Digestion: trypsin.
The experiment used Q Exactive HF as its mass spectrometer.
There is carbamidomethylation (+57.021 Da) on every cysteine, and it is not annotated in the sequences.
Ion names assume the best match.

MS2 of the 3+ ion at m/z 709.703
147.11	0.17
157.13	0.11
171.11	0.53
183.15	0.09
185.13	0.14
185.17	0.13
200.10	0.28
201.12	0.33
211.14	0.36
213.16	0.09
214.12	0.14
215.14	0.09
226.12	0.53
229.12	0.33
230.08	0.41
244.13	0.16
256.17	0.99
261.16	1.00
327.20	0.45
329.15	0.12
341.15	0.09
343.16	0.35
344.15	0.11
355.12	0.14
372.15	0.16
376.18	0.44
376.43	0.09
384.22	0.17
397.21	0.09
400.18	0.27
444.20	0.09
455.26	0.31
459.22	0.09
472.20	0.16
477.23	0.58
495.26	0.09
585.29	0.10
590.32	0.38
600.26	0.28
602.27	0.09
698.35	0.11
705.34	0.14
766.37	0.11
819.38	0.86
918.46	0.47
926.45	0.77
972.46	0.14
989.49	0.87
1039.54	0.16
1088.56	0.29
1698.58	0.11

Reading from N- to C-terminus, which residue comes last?
That is lysine (K).

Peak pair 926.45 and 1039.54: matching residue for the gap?
Gap: 113.09 | Match: leucine or isoleucine (L/I) | Residue mass: 113.08

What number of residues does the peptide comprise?
Its length is 21 residues.

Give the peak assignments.
| m/z | ion |
|---|---|
| 147.11 | y1 +K |
| 261.16 | y2 +N |
| 376.18 | y3 +D |
| 477.23 | y4 +T |
| 590.32 | y5 +L |
| 705.34 | y6 +D |
| 819.38 | y7 +N |
| 918.46 | y8 +V |
| 989.49 | y9 +A |
| 1088.56 | y10 +V |
| 256.17 | b3 +AAL |
| 327.20 | b4 +A |
| 455.26 | b5 +Q |
| 698.35 | b8 +GAD |
| 926.45 | b10 +LD |
| 1039.54 | b11 +I |
| 244.13 | y2-17 |
| 459.22 | y4-18 |
| 972.46 | y9-17 |
| 157.13 | int(AL-28) |
| 171.11 | int(VA) |
| 185.13 | int(AL) |
| 185.17 | int(IV-28) |
| 200.10 | int(AQ) |
| 201.12 | int(DL-28) |
| 213.16 | int(IV) |
| 214.12 | int(VN) |
| 215.14 | int(LT) |
| 229.12 | int(DL) |
| 230.08 | int(ND) |
| 329.15 | int(VND) |
| 343.16 | int(NDL) |
| 372.15 | int(QGAD) |
| 384.22 | int(ALAQ) |
| 400.18 | int(AVND) |

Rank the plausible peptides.
AALAQGADLDIVAVNDLTDNK (prob. 99%)

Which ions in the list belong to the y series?
y1, y2, y3, y4, y5, y6, y7, y8, y9 and y10.

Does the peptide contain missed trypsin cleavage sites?
Missed sites: 0.

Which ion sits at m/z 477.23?
The peak at m/z 477.23 belongs to y4, i.e. the last 4 residues (TDNK), charge 1+.